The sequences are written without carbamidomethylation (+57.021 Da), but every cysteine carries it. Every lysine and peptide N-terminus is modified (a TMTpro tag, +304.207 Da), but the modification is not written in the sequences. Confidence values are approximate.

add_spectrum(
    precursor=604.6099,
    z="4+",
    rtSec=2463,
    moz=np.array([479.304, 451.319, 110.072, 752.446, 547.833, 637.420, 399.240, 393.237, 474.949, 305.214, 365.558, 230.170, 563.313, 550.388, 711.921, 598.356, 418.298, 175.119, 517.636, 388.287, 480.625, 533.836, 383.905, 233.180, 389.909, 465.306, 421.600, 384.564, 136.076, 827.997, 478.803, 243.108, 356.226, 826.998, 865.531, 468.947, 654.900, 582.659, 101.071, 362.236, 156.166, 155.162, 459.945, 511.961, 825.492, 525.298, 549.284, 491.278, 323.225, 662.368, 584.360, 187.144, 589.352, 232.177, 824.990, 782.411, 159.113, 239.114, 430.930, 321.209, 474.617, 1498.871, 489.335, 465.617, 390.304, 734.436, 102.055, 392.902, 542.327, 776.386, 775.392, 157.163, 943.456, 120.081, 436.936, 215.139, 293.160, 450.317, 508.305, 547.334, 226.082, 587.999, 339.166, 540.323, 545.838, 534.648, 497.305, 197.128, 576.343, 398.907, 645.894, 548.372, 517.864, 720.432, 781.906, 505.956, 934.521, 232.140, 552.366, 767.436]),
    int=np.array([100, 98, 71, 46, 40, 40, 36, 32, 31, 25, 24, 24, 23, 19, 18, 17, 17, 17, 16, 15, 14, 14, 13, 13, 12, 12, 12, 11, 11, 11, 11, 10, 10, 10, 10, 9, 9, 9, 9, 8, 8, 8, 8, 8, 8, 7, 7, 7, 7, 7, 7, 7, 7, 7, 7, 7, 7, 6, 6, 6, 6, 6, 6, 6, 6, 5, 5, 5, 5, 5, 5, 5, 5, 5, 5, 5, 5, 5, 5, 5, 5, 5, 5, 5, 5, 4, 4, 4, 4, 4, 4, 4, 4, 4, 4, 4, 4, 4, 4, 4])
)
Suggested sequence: GYKHTLNQIDSVK, very strong
Mods: only the fixed ones
Precursor mass error: +0.1 ppm
Intensity explained: 55%
Bonds covered: 12 of 12
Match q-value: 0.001
From protein: Alpha-2-HS-glycoprotein (AHSG, P12763)
Residues: 55-67
Organism: Bos taurus
Order not fixed by the main ion series: none
Assignments: 451.319 (y1), 550.388 (y2), 637.420 (y3), 752.446 (y4), 865.531 (y5), 362.236 (b1), 525.298 (b2), 479.304 (b3^2), 547.833 (b4^2), 365.558 (b4^3), 598.356 (b5^2), 399.240 (b5^3), 654.900 (b6^2), 436.936 (b6^3), 711.921 (b7^2), 474.949 (b7^3), 517.636 (b8^3), 734.436 (y4-18), 589.352 (b5-18^2), 645.894 (b6-18^2), 767.436 (b8-17^2), 187.144 (int. TL-28), 197.128 (int. TL-18), 215.139 (int. TL), 239.114 (int. HT), 243.108 (int. NQ), 101.071 (Imm-Q), 110.072 (Imm-H), 136.076 (Imm-Y), 305.214 (tag ion)

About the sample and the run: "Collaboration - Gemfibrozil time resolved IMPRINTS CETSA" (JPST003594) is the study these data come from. The sample under study is from Homo sapiens. Sample details: strain: PC3; fraction: 17. Protease: trypsin. Instrument: Q Exactive; fragmentation: HCD.